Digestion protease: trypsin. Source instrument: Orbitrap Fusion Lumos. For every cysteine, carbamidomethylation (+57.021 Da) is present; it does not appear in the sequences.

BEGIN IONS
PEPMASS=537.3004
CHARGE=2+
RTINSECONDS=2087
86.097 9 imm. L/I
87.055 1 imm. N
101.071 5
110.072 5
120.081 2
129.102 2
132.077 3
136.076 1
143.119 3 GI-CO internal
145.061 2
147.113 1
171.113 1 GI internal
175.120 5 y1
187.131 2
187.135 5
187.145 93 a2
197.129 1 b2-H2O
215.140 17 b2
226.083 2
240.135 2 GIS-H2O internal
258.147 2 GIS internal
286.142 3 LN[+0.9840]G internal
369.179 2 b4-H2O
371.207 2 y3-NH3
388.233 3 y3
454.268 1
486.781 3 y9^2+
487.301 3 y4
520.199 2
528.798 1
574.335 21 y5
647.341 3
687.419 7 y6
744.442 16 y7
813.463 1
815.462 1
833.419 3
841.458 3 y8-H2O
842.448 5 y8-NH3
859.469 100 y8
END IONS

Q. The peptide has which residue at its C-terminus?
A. Arginine, i.e. R.

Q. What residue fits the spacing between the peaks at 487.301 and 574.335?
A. They sit 87.034 apart, and that matches serine (S) (residue mass 87.032).

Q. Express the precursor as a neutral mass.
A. (m/z − 1.00728) × 2 = 1072.586 Da.

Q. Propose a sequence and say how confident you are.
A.
1. TLN[+0.9840]GISVNVR (confidence 99%)